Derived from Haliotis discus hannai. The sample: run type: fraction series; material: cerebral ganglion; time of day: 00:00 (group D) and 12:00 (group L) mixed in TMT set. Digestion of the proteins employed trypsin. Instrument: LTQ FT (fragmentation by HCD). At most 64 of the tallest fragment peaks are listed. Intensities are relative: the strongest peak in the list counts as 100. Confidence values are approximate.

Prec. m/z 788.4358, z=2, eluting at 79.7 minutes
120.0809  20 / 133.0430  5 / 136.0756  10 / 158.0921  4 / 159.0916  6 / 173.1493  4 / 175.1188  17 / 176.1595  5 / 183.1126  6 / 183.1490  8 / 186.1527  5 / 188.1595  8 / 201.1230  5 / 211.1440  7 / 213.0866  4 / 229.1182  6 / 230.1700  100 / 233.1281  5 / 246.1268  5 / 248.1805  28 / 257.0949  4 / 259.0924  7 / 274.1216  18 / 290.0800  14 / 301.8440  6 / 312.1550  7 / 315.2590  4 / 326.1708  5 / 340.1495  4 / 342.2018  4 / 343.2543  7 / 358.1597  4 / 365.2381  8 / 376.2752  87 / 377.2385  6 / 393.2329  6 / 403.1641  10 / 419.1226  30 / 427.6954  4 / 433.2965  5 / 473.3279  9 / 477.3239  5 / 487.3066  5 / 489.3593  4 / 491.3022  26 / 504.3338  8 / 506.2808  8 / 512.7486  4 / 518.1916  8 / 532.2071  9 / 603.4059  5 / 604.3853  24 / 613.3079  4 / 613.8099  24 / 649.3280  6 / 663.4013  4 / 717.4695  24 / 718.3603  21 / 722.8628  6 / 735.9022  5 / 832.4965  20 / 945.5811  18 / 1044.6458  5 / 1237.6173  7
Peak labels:
m/z 376.2752: y(1)
m/z 491.3022: y(2)
m/z 604.3853: y(3)
m/z 717.4695: y(4)
m/z 832.4965: y(5)
m/z 945.5811: y(6)
m/z 1044.6458: y(7)
m/z 274.1216: b(2)
m/z 403.1641: b(3)
m/z 532.2071: b(4)
m/z 246.1268: a(2)
m/z 340.1495: EEV-H2O internal
m/z 342.2018: EVL internal
m/z 358.1597: EEV internal
m/z 419.1226: C(cam)EE internal
m/z 518.1916: C(cam)EEV internal
m/z 133.0430: C(cam) immonium
m/z 230.1700: tag ion
Leading candidate: IC(cam)EEVLDLLDK(tmt)
Probability: 90%
Share of listed intensity explained: 53%; Bond coverage: 9 of 10; From protein: 14-3-3zeta (A0A977THL2); Protein positions: 106-116; Precursor neutral mass: 1574.857 Da; Stretches of unproven order: I1-C2